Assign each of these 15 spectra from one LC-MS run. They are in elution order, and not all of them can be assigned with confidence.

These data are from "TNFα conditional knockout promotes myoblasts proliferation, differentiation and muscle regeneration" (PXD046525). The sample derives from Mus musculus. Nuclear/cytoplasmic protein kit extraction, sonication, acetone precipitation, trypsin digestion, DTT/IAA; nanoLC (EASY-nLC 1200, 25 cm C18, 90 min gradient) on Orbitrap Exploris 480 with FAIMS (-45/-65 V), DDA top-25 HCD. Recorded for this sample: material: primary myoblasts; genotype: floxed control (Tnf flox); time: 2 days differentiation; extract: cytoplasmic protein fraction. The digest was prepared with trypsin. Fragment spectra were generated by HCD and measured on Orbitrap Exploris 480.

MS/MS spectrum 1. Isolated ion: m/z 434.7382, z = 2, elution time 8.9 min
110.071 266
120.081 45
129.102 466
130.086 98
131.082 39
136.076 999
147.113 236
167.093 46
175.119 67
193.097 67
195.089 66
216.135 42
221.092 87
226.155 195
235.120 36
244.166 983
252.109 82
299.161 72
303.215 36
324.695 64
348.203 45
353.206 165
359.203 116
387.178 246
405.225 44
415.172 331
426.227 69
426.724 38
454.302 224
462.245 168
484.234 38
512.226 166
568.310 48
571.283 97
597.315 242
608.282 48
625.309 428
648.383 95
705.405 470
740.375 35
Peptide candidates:
1. YGGHPIPK: 99%
Mods: none
Theoretical neutral mass: 867.4603 Da
Bonds covered: 6 of 7
Organism: Mus musculus
Assignments:
m/z 147.113: y1 +K
m/z 244.166: y2 +P
m/z 454.302: y4 +PI
m/z 648.383: y6 +GH
m/z 324.695: y6(2+)
m/z 705.405: y7 +G
m/z 353.206: y7(2+)
m/z 221.092: b2 +YG
m/z 415.172: b4 +GH
m/z 512.226: b5 +P
m/z 625.309: b6 +I
m/z 129.102: y1-H2O
m/z 130.086: y1-NH3
m/z 226.155: y2-H2O
m/z 193.097: a2
m/z 387.178: a4
m/z 484.234: a5
m/z 597.315: a6
m/z 426.227: p-NH3(2+)
m/z 167.093: internal-GH-CO
m/z 195.089: internal-GH
m/z 235.120: internal-HP
m/z 252.109: internal-GGH
m/z 348.203: internal-HPI
m/z 405.225: internal-GHPI
m/z 110.071: H immonium
m/z 136.076: Y immonium

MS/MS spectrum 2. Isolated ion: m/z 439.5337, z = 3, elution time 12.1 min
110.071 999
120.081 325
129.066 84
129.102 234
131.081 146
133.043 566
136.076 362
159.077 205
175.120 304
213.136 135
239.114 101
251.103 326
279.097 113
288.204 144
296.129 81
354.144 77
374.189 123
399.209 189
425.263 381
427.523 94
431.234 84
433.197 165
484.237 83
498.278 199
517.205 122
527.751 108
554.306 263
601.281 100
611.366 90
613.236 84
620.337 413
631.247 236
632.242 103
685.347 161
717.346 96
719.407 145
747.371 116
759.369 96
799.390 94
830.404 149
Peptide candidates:
1. QC[+57.0215]ADC[+57.0215]ALVSHR: 90%
Mods: carbamidomethylation on C2 and carbamidomethylation on C5
Theoretical neutral mass: 1315.5761 Da
Bonds covered: 4 of 10
Organism: Mus musculus
Assignments:
m/z 175.120: y1 +R
m/z 399.209: y3 +SH
m/z 498.278: y4 +V
m/z 611.366: y5 +L
m/z 110.071: H immonium
m/z 133.043: C(cam) immonium

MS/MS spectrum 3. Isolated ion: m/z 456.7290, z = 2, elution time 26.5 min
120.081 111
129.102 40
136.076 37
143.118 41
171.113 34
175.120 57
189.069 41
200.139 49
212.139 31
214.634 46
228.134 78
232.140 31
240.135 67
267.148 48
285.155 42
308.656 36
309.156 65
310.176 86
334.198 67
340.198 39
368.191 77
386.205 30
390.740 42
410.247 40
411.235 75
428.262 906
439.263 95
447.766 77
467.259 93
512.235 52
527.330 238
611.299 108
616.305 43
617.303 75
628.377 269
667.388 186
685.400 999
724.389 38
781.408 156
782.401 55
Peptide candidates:
1. MGIVSDYK: 90%
Mods: none
Theoretical neutral mass: 911.4423 Da
Bonds covered: 5 of 7
Organism: Mus musculus
Assignments:
m/z 310.176: y2 +YK
m/z 512.235: y4 +SD
m/z 611.299: y5 +V
m/z 724.389: y6 +I
m/z 781.408: y7 +G
m/z 189.069: b2 +MG
m/z 129.102: y1-H2O
m/z 136.076: Y immonium

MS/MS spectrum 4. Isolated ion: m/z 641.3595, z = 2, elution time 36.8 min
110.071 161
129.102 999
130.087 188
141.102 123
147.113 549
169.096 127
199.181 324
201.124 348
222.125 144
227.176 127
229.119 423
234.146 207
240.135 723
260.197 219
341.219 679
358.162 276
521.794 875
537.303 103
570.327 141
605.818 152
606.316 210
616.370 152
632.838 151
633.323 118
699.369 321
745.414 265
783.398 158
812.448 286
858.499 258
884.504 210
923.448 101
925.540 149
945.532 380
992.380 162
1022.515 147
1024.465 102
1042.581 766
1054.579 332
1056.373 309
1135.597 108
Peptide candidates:
1. [-17.0265]-QKPSLEEQVIK: 99%
Mods: cyclisation to pyroglutamate on the N-terminus
Theoretical neutral mass: 1280.6976 Da
Bonds covered: 8 of 10
Organism: Mus musculus
Assignments:
m/z 147.113: y1 +K
m/z 260.197: y2 +I
m/z 616.370: y5 +EQV
m/z 745.414: y6 +E
m/z 858.499: y7 +L
m/z 945.532: y8 +S
m/z 1042.581: y9 +P
m/z 521.794: y9(2+)
m/z 240.135: b2 +[-17.0265]-QK
m/z 537.303: b5 +PSL
m/z 923.448: b8 +EEQ
m/z 1022.515: b9 +V
m/z 1135.597: b10 +I
m/z 129.102: y1-H2O
m/z 130.087: y1-NH3
m/z 222.125: b2-H2O
m/z 632.838: p-NH3(2+)
m/z 201.124: internal-SL
m/z 341.219: internal-QVI

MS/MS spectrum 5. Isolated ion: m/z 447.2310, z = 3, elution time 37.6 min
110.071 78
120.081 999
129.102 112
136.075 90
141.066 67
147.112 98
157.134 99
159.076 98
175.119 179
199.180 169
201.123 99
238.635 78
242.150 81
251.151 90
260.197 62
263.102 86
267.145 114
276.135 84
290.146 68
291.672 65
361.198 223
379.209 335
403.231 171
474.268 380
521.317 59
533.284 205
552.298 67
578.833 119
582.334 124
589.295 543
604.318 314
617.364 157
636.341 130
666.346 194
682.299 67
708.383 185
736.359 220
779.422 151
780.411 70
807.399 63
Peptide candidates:
1. HIQPGAFDALDR: 99%
Mods: none
Theoretical neutral mass: 1338.6680 Da
Bonds covered: 10 of 11
Organism: Mus musculus
Assignments:
m/z 175.119: y1 +R
m/z 290.146: y2 +D
m/z 403.231: y3 +L
m/z 474.268: y4 +A
m/z 589.295: y5 +D
m/z 736.359: y6 +F
m/z 807.399: y7 +A
m/z 251.151: b2 +HI
m/z 379.209: b3 +Q
m/z 238.635: b4(2+) +P
m/z 533.284: b5 +G
m/z 267.145: b5(2+)
m/z 604.318: b6 +A
m/z 361.198: b3-H2O
m/z 242.150: internal-IQ
m/z 263.102: internal-FD
m/z 276.135: internal-GAF
m/z 110.071: H immonium
m/z 120.081: F immonium

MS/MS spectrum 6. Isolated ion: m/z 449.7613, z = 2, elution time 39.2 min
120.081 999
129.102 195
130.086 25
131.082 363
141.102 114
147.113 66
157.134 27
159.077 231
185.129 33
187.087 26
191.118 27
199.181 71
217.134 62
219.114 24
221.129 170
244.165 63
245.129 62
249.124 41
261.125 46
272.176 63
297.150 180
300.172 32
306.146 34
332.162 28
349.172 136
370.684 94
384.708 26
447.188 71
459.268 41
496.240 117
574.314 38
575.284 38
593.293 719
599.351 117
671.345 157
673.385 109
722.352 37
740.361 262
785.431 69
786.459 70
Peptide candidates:
1. LWNIQPK: 90%
Mods: none
Theoretical neutral mass: 897.5072 Da
Bonds covered: 4 of 6
Organism: Mus musculus
Assignments:
m/z 147.113: y1 +K
m/z 244.165: y2 +P
m/z 599.351: y5 +NIQ
m/z 785.431: y6 +W
m/z 300.172: b2 +LW
m/z 129.102: y1-H2O
m/z 130.086: y1-NH3
m/z 384.708: y6-NH3(2+)
m/z 272.176: a2
Another precursor seems to contribute: SAFPFSDK, 2+, precursor 449.72. Ions: b2 159.077, b3 306.146, y3 349.172, y4 496.240, y5 593.293, y6 740.361

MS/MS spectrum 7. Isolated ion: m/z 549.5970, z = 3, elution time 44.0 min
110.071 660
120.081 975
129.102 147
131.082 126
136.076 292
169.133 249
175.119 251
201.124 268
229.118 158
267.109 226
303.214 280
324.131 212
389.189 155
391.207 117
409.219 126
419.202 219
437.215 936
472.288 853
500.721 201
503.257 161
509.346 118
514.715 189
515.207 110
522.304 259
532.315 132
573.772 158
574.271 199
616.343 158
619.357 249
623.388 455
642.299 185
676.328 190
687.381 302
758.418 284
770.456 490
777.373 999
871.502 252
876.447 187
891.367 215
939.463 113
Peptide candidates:
1. YSLHGSMDHFPSLR: 90%
Mods: none
Theoretical neutral mass: 1645.7671 Da
Bonds covered: 6 of 13
Organism: Mus musculus
Assignments:
m/z 175.119: y1 +R
m/z 472.288: y4 +PSL
m/z 619.357: y5 +F
m/z 573.772: y10(2+)
m/z 642.299: y11(2+) +H
m/z 891.367: b8
m/z 514.715: b9(2+) +H
m/z 110.071: H immonium
m/z 120.081: F immonium
m/z 136.076: Y immonium
m/z 574.271: y10(2+) iso1

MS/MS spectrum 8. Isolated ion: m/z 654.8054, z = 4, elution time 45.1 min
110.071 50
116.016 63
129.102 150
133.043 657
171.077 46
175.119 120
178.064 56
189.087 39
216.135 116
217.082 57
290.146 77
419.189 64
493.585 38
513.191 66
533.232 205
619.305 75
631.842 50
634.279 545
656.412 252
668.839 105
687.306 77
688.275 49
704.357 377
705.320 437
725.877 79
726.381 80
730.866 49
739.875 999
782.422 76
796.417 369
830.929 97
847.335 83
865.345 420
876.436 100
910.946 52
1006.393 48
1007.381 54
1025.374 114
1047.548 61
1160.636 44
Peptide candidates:
1. SESKPIC[+57.0215]AIGHGVAALC[+57.0215]C[+57.0215]ATNEDR: 99%
Mods: carbamidomethylation on C7, carbamidomethylation on C17 and carbamidomethylation on C18
Theoretical neutral mass: 2615.1890 Da
Bonds covered: 13 of 23
Organism: Mus musculus
Assignments:
m/z 175.119: y1 +R
m/z 290.146: y2 +D
m/z 419.189: y3 +E
m/z 533.232: y4 +N
m/z 634.279: y5 +T
m/z 705.320: y6 +A
m/z 865.345: y7 +C[+57.0215]
m/z 1025.374: y8 +C[+57.0215]
m/z 513.191: y8(2+)
m/z 217.082: b2 +SE
m/z 619.305: b12(2+)
m/z 668.839: b13(2+) +V
m/z 704.357: b14(2+) +A
m/z 739.875: b15(2+) +A
m/z 493.585: b15(3+)
m/z 796.417: b16(2+) +L
m/z 876.436: b17(2+) +C[+57.0215]
m/z 687.306: y6-H2O
m/z 847.335: y7-H2O
m/z 730.866: b15-H2O(2+)
m/z 189.087: a2
m/z 216.135: internal-SK
m/z 110.071: H immonium
m/z 133.043: C(cam) immonium

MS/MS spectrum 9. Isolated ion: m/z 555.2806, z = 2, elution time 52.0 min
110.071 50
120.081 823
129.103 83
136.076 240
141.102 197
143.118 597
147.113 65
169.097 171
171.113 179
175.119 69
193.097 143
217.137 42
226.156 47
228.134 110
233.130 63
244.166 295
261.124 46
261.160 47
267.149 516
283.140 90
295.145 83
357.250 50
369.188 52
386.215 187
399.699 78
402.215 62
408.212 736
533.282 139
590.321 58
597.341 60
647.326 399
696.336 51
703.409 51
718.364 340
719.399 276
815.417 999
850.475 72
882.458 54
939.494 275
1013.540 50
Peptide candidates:
1. FFPANFPNR: 99%
Mods: none
Theoretical neutral mass: 1108.5454 Da
Bonds covered: 6 of 8
Assignments:
m/z 175.119: y1 +R
m/z 386.215: y3 +PN
m/z 533.282: y4 +F
m/z 647.326: y5 +N
m/z 718.364: y6 +A
m/z 815.417: y7 +P
m/z 408.212: y7(2+)
m/z 295.145: b2 +FF
m/z 369.188: y3-NH3
m/z 399.699: y7-NH3(2+)
m/z 141.102: internal-PA-CO
m/z 169.097: internal-PA
m/z 283.140: internal-PAN
m/z 120.081: F immonium

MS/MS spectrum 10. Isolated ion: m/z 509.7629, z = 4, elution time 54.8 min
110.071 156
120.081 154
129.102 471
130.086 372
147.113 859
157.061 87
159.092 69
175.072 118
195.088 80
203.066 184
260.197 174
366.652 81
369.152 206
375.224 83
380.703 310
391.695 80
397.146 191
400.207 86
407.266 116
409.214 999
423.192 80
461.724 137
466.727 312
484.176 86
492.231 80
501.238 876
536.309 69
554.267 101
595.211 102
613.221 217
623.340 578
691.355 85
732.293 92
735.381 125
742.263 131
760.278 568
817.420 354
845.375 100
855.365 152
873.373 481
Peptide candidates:
1. DRPGQPLFHLEHYIEGK: 60%
2. LPEM[+15.9949]WETLFRVQDDIK: 15%
The evidence is split between these peptides.
Assignments (top candidate):
m/z 147.113: y1 +K
m/z 554.267: b5
m/z 129.102: y1-H2O
m/z 130.086: y1-NH3
m/z 110.071: H immonium
m/z 120.081: F immonium

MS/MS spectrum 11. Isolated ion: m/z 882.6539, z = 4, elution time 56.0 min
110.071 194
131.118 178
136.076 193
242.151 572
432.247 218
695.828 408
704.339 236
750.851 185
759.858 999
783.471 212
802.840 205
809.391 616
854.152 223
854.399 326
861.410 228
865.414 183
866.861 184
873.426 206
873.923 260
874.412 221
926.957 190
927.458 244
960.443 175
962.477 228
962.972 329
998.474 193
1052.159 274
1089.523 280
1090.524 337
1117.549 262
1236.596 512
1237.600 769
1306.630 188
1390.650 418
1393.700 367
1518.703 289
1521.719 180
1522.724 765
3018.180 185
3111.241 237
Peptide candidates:
1. DPYC[+57.0215]LSYHC[+57.0215]ASHLAGAAAASASC[+57.0215]AHDPAAAAAALK: 60%
Assignments:
m/z 783.471: y9
m/z 926.957: y21(2+)
m/z 962.477: y22(2+) +A
m/z 960.443: y30(3+)
m/z 802.840: b13(2+)
m/z 866.861: b15(2+) +AG
m/z 704.339: y15-NH3(2+)
m/z 854.399: y19-NH3(2+)
m/z 1237.600: y27-H2O(2+)
m/z 1306.630: y28-NH3(2+)
m/z 242.151: internal-LAG
m/z 110.071: H immonium
m/z 136.076: Y immonium
m/z 927.458: y21(2+) iso1
m/z 962.972: y22(2+) iso1

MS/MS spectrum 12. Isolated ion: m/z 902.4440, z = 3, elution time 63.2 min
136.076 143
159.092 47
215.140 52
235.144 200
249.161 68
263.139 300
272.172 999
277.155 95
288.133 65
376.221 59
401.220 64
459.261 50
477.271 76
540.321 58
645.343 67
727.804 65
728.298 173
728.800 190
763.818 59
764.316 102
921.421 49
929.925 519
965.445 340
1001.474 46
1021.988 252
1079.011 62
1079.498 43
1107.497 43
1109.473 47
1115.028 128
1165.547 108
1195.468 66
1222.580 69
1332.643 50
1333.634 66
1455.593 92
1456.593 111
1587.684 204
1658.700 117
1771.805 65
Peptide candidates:
1. VYLTWLAPSEEDQATQETQKDPR: 90%
Mods: none
Theoretical neutral mass: 2704.2980 Da
Bonds covered: 7 of 22
Organism: Mus musculus
Assignments:
m/z 272.172: y2 +PR
m/z 929.925: y16(2+)
m/z 965.445: y17(2+) +A
m/z 1021.988: y18(2+) +L
m/z 1115.028: y19(2+) +W
m/z 1165.547: y20(2+) +T
m/z 263.139: b2 +VY
m/z 376.221: b3 +L
m/z 477.271: b4 +T
m/z 921.421: y16-NH3(2+)
m/z 459.261: b4-H2O
m/z 645.343: b5-H2O
m/z 235.144: a2
m/z 215.140: internal-LT
m/z 249.161: internal-YL-CO
m/z 277.155: internal-YL
m/z 288.133: internal-TW
m/z 401.220: internal-LTW
m/z 136.076: Y immonium
m/z 159.092: W immonium

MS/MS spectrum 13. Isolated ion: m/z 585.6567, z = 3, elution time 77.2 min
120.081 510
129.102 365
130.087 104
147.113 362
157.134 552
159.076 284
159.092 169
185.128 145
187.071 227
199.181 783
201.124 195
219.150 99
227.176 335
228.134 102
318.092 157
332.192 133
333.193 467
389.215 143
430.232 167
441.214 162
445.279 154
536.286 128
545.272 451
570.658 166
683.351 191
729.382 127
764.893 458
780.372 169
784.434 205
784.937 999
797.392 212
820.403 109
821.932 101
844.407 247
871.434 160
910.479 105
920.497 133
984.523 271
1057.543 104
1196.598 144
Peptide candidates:
1. LLAAEVTHYVIPDWK: 99%
Mods: none
Theoretical neutral mass: 1753.9403 Da
Bonds covered: 7 of 14
Organism: Mus musculus
Assignments:
m/z 147.113: y1 +K
m/z 333.193: y2 +W
m/z 545.272: y4 +PD
m/z 920.497: y7 +YVI
m/z 1057.543: y8 +H
m/z 729.382: y12(2+)
m/z 764.893: y13(2+) +A
m/z 227.176: b2 +LL
m/z 129.102: y1-H2O
m/z 130.087: y1-NH3
m/z 199.181: a2
m/z 159.092: W immonium
Another precursor seems to contribute: DASDDLDDLNFFNQK, 3+, precursor 586.26. Ions: b2 187.071, y3 389.215, y4 536.286, y5 683.351, y6 797.392, y7 910.479

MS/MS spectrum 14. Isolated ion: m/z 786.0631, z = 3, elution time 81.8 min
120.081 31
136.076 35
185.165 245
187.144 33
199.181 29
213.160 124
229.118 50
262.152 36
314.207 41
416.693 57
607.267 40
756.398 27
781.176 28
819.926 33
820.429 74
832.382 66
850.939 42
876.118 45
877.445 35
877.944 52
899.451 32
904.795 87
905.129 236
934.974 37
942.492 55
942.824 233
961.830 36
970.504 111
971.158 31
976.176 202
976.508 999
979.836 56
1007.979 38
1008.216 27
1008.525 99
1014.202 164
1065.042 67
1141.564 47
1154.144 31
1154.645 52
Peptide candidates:
1. LDAGDALFVEAIHTDTDNLGIR: 60%
Assignments:
m/z 1141.564: y10
m/z 850.939: y15(2+)
m/z 229.118: b2 +LD
m/z 120.081: F immonium

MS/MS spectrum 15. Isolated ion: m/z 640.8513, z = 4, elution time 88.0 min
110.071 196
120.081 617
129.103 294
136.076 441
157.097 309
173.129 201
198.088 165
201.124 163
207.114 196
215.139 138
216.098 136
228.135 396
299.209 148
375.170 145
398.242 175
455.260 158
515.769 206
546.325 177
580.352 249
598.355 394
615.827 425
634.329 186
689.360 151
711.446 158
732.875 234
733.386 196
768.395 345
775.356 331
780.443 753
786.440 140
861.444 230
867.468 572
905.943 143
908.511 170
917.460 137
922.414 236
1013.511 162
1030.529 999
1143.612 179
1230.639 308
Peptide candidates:
1. VGAVASLIQSVASFSIYSPHTGIQK: 99%
Mods: none
Theoretical neutral mass: 2559.3697 Da
Bonds covered: 15 of 24
Organism: Mus musculus
Assignments:
m/z 546.325: y5
m/z 780.443: y7 +PH
m/z 867.468: y8 +S
m/z 1030.529: y9 +Y
m/z 515.769: y9(2+)
m/z 1143.612: y10 +I
m/z 1230.639: y11 +S
m/z 615.827: y11(2+)
m/z 689.360: y12(2+) +F
m/z 732.875: y13(2+) +S
m/z 768.395: y14(2+) +A
m/z 861.444: y16(2+) +SV
m/z 157.097: b2 +VG
m/z 228.135: b3 +A
m/z 398.242: b5 +VA
m/z 598.355: b7 +SL
m/z 711.446: b8 +I
m/z 1013.511: y9-NH3
m/z 580.352: b7-H2O
m/z 908.511: b10-H2O
m/z 129.103: a2
m/z 173.129: internal-SL-CO
m/z 198.088: internal-QS-H2O
m/z 201.124: internal-SL
m/z 216.098: internal-QS
m/z 634.329: internal-PHTGIQ
m/z 110.071: H immonium
m/z 120.081: F immonium
m/z 136.076: Y immonium